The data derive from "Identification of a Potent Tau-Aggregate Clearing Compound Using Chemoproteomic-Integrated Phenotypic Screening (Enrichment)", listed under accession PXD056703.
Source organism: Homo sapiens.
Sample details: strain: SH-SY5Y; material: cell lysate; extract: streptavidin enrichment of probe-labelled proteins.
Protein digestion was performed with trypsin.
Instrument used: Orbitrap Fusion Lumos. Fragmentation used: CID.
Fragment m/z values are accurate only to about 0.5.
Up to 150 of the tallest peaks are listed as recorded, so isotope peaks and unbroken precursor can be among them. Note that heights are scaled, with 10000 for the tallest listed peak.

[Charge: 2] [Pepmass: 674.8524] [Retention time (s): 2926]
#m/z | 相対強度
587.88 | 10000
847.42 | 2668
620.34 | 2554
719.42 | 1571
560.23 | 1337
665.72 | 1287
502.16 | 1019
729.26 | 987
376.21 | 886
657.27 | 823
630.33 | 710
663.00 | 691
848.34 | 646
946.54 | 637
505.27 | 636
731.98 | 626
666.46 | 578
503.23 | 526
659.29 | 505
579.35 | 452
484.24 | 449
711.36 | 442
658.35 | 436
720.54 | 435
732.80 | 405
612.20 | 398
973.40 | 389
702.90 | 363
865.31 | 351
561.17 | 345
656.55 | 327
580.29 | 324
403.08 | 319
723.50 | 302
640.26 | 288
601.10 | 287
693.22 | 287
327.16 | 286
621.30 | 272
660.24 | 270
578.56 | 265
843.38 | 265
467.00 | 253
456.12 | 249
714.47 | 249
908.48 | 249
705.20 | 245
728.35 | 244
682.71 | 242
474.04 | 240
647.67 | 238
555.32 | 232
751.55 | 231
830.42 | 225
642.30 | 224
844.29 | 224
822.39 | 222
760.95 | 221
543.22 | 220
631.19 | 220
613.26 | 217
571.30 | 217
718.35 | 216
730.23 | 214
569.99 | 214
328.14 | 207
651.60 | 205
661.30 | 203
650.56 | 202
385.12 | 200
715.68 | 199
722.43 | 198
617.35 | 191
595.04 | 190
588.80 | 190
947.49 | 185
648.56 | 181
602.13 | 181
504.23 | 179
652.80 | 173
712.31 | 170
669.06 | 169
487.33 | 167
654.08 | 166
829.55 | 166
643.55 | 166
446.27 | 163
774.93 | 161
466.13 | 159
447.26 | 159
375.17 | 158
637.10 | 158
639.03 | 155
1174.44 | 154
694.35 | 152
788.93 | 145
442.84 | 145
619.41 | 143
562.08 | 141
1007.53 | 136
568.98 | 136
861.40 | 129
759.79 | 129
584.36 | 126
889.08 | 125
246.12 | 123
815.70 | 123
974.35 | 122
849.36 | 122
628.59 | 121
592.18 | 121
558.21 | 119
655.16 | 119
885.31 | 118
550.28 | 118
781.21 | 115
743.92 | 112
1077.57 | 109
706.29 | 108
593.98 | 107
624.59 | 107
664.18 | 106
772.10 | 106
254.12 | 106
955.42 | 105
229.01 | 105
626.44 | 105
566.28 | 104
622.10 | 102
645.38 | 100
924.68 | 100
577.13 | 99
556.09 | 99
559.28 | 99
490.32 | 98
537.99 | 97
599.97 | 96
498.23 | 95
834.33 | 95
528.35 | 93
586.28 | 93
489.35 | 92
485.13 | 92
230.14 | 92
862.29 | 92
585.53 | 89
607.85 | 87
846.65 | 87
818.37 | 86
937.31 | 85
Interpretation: SSPMVQVDEK[+229.1629]
Match confidence: 99%
Mods: a TMT 6/10/11-plex tag on K10 | Formula: C54[13C]4H98N13[15N]O20S | Calculated monoisotopic mass: 1347.6907 Da | Mass error: -0.3 ppm | Bond coverage: 7 of 9 | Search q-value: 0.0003 | Source protein: La-related protein 4 (LARP4, Q71RC2) | Location: 179-188 | Neutral mass: 1347.690 Da | Stretches of unproven order: P3-M4
Labelled peaks: y1 +K[+229.1629] (376.21), y2 +E (505.27), y3 +D (620.34), y4 +V (719.42), y5 +Q (847.42), y6 +V (946.54), y8(2+) +PM (587.88), b4 (403.08), b5 +V (502.16), b6 +Q (630.33), b7 +V (729.26), b9 +DE (973.40), y5-NH3 (830.42), b4-H2O (385.12), b5-H2O (484.24), b6-H2O (612.20), b7-H2O (711.36), parent-H2O(2+) (665.72), b5-H2O 13C (485.13), y3 13C (621.30), b6 13C (631.19), y4 13C (720.54), b7 13C (730.23), y5 13C (848.34), y6 13C (947.49), b9 13C (974.35)